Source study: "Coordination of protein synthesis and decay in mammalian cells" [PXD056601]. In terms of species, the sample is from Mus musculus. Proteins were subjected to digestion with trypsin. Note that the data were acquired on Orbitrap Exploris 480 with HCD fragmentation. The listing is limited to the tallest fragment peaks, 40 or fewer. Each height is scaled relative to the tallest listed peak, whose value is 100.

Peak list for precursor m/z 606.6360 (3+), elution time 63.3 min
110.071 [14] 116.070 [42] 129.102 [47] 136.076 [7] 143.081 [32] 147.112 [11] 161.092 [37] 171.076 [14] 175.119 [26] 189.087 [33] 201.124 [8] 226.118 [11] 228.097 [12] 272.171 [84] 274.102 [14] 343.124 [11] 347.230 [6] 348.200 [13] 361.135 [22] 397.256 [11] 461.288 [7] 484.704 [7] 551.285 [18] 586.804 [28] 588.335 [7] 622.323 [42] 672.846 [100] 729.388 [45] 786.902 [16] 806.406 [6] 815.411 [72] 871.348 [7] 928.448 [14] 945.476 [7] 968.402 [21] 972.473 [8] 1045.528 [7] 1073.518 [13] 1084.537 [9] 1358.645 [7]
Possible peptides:
#1 STGDITAAGVTEASREPR | almost certain
Elemental formula: C73H124N24O30
Monoisotopic mass: 1816.8915 Da
Precursor error: -2.9 ppm
Taxon: Mus musculus
Order taken from the database: S1-T2, G9-V10, T11-E16
Matched peaks:
110.071 [14](?) 116.070 [42](?) 129.102 [47](?) 136.076 [7](?) 143.081 [32](AA internal) 147.112 [11](?) 161.092 [37](a2) 171.076 [14](b2-H2O) 175.119 [26](y1) 189.087 [33](b2) 201.124 [8](VT internal) 226.118 [11](?) 228.097 [12](b3-H2O) 272.171 [84](y2) 274.102 [14](TGD internal) 343.124 [11](b4-H2O) 347.230 [6](?) 348.200 [13](?) 361.135 [22](b4) 397.256 [11](?) 461.288 [7](?) 484.704 [7](?) 551.285 [18](y10(2+)) 586.804 [28](y11(2+)) 588.335 [7](?) 622.323 [42](y12(2+)) 672.846 [100](y13(2+)) 729.388 [45](y14(2+)) 786.902 [16](y15(2+)) 806.406 [6](y16-H2O(2+)) 815.411 [72](y16(2+)) 871.348 [7](?) 928.448 [14](y8-NH3) 945.476 [7](y8) 968.402 [21](?) 972.473 [8](?) 1045.528 [7](?) 1073.518 [13](?) 1084.537 [9](y10-NH3) 1358.645 [7](?)